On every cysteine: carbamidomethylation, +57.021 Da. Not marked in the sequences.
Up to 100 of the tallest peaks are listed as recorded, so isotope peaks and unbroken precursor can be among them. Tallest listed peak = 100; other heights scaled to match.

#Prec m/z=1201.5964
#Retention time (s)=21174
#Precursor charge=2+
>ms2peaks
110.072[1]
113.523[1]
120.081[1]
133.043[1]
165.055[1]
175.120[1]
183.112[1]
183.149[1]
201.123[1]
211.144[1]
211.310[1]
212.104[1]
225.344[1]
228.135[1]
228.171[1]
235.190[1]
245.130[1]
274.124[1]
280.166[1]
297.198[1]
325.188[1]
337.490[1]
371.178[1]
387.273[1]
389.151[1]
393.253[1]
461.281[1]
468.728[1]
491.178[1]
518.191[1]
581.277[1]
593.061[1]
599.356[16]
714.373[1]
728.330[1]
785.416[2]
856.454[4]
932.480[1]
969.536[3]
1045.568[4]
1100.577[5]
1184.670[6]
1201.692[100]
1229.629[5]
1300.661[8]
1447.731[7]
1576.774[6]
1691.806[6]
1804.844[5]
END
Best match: INPLCLDEFAEMLAADPDLVR
Chance of being right: 99%
Modifications: only the fixed ones
Calculated monoisotopic mass: 2401.1658 Da
Bonds covered: 15 of 20
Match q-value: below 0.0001
Source protein: V-type proton ATPase subunit H (BN1205_039780, A0A125YWH2)
Protein positions: 81-101
Organism: Toxoplasma gondii
Peak identities:
120.081	F immonium
133.043	C(cam) immonium
175.120	y1
183.149	int PL-CO
211.144	int PL
212.104	int NP
228.135	b2
245.130	int ML
274.124	int LC
297.198	a3
325.188	b3
371.178	int PLC
387.273	y3
389.151	int CLD
518.191	int CLDE
581.277	b5-NH3
599.356	y5
714.373	y6
728.330	int PLCLDE
785.416	y7
856.454	y8
969.536	y9
1100.577	y10
1229.629	y11
1300.661	y12
1447.731	y13
1576.774	y14
1691.806	y15

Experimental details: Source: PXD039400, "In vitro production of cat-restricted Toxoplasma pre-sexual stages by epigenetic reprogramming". The study covers Homo sapiens and Toxoplasma gondii RH. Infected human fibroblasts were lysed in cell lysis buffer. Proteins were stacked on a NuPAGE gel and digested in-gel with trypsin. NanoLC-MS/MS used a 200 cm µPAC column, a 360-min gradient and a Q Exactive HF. Sample details: strain: RH AP2XII-1 mAID / AP2XI-2 mAID; material: infected human foreskin fibroblast cells; genotype: AP2XII-1 and AP2XI-2 conditional double knockdown (auxin-inducible degron); treatment: indole-3-acetic acid (AP2 depletion); time: 48 h; medium: DMEM with 10% fetal bovine serum. Enzymatic digestion was performed using trypsin. Instrument for these spectra: Q Exactive HF.